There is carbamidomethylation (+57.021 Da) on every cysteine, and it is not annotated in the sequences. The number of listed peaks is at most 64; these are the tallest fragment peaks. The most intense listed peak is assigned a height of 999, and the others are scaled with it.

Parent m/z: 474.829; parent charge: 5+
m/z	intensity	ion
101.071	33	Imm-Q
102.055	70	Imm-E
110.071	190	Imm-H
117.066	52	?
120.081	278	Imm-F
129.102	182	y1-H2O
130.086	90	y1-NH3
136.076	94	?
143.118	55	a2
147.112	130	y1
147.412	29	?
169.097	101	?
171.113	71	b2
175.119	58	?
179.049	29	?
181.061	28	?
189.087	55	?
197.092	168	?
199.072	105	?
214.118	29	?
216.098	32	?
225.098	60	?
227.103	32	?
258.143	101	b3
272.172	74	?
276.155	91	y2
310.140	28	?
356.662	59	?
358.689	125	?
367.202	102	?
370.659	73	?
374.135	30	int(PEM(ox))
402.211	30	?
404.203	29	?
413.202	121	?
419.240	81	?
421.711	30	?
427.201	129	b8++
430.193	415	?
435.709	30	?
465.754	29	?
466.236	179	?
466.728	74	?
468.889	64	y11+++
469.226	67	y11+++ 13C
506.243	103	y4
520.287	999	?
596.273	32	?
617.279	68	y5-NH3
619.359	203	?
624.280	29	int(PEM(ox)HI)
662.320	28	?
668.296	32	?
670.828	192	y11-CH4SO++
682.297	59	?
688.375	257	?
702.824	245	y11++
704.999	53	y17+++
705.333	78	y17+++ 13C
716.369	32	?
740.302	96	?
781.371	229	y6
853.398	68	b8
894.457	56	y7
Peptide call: LGSSFHSHLPEM(ox)HIFQTEEK - fairly confident
Mods: oxidation on M12
Theoretical neutral mass: 2369.1110 Da
Bond coverage: 9 of 19
Cleavage: one end was not made by the enzyme
Residues the ladder does not order: L1-G2, S4-H8, P10-H13, F15-Q16, T17-E18

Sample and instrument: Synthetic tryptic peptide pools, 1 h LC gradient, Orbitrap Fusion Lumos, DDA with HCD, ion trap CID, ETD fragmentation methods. Ions fragmented via HCD. These are synthetic peptides, not a digest.